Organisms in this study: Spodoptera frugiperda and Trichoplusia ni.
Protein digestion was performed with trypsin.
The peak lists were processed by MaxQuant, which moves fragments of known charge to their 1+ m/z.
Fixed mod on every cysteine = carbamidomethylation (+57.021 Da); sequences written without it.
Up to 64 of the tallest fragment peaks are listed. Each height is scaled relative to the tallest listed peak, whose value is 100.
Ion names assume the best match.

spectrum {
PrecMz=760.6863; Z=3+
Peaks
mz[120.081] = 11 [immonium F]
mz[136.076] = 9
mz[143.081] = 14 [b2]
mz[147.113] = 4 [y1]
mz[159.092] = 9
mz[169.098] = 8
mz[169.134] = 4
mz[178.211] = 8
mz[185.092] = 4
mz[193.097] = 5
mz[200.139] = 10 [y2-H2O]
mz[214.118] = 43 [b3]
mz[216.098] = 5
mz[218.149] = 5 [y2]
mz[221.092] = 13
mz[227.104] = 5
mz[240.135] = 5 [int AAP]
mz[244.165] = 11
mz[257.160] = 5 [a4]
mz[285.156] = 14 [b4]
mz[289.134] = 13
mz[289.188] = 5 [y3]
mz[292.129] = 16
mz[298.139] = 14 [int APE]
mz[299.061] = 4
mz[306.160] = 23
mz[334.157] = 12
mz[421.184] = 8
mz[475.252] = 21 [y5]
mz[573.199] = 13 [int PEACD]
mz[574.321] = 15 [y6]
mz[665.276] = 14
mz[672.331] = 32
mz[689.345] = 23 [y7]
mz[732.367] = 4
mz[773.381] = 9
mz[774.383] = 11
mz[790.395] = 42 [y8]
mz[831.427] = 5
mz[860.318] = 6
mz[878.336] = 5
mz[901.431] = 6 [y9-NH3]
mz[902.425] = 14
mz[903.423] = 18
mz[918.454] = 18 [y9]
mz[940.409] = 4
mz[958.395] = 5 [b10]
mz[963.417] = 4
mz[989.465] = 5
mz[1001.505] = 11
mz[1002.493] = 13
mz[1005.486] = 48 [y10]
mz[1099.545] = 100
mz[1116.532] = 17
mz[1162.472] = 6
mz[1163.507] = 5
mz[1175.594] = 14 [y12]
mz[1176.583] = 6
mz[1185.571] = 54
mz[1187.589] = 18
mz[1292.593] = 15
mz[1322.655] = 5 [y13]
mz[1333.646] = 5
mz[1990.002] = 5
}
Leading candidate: AAAAPEACDTFGLSQTDVGEAAK (prob. 0.99)
Molecular formula: C95H150N26O37S
Calculated mass: 2279.0376 Da
Source protein: Coatomer subunit gamma (LOC113493971, A0A7E5VHV3)
Order taken from the database: P5-T10, G12-L13, G19-E20